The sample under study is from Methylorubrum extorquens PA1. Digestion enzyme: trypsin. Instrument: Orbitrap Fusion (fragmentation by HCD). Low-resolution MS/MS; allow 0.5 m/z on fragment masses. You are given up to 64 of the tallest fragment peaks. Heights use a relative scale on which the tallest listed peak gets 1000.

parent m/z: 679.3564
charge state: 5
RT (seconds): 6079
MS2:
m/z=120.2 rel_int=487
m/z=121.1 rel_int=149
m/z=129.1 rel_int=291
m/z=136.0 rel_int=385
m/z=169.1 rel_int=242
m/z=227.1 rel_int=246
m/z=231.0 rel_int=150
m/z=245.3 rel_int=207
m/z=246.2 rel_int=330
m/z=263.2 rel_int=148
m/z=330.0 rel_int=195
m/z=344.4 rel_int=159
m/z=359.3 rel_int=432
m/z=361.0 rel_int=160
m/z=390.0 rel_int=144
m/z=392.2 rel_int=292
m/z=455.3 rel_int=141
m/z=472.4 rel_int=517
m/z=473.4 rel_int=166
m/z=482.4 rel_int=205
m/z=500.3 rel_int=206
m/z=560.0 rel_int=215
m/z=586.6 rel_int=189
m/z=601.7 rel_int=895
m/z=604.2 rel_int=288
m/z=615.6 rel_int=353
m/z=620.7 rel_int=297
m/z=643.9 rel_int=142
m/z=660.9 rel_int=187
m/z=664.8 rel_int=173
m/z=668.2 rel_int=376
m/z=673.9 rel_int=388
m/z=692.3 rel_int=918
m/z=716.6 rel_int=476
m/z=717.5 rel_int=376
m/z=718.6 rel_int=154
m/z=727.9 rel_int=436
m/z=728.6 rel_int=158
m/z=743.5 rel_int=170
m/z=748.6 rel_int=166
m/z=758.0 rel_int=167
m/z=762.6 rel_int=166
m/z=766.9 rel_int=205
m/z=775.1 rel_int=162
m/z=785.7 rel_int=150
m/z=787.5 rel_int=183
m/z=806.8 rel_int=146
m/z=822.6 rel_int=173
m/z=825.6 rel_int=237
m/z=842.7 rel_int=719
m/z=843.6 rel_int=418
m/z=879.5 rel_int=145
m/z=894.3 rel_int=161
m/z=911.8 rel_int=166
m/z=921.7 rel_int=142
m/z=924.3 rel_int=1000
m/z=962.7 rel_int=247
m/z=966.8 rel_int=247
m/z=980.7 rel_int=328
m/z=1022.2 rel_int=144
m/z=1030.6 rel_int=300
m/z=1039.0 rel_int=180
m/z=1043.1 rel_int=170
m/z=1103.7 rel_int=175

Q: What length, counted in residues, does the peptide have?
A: Length: 30 residues.

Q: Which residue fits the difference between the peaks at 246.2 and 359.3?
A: The difference is 113.1, which corresponds to leucine or isoleucine (L/I), residue mass 113.1.

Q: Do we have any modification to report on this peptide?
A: No.

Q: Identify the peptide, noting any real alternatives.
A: DEVRDRAEGLALGADDYIVKPFVFDELLAR
Confidence: 99%

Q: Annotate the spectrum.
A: imm. F (120.2); imm. Y (136.0); b2-H2O+ (227.1); b2+ (245.3); y2+ (246.2); b3+ (344.4); y3+ (359.3); y4+ (472.4); y4+ isotope (473.4); b4+ (500.3); y5+ (601.7); y10++ (604.2); b5+ (615.6); y11++ (668.2); b13++ (692.3); y6+ (716.6); a6+ (743.5); b16++ or b7+ (842.7); b17++ (924.3); y8+ (962.7); b18++ (980.7)

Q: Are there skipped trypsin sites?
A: n = 2; after R4 and R6.

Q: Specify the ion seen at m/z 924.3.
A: Peak m/z 924.3 -> b17++: the first 17 residues (DEVRDRAEGLALGADDY), charge 2+.

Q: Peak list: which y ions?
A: y2, y3, y4, y5, y6, y8, y10 and y11.